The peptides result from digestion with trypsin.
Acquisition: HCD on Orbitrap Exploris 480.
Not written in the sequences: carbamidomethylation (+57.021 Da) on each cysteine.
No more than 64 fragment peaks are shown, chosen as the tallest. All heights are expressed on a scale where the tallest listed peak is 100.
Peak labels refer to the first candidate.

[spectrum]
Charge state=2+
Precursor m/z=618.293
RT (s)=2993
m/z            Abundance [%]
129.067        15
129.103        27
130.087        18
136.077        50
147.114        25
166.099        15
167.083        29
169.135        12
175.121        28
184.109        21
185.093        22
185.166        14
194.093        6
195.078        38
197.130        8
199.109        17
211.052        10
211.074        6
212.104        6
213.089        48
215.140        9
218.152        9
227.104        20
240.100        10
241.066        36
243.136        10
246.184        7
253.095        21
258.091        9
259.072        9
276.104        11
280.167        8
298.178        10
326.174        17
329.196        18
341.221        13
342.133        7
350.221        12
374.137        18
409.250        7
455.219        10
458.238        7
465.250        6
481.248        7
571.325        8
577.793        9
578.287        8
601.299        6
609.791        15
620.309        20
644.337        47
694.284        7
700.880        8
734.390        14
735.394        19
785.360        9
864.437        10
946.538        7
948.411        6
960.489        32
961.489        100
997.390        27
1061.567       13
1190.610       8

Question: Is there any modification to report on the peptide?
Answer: Yes. To report: oxidation on M2.

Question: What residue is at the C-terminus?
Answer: Arginine, R.

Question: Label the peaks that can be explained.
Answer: imm Y at 136.08, y1 at 175.12, b2-CH4SO at 212.10, b2-H2O at 258.09, b2 at 276.10, y3 at 329.20, y4 at 458.24, y5 at 571.33, y6 at 734.39, y8 at 960.49

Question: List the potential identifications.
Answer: QM[+15.9949]PEYIEGPR 99%

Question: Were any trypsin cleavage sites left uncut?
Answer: No, none.

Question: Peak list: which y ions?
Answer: y1, y3, y4, y5, y6 and y8.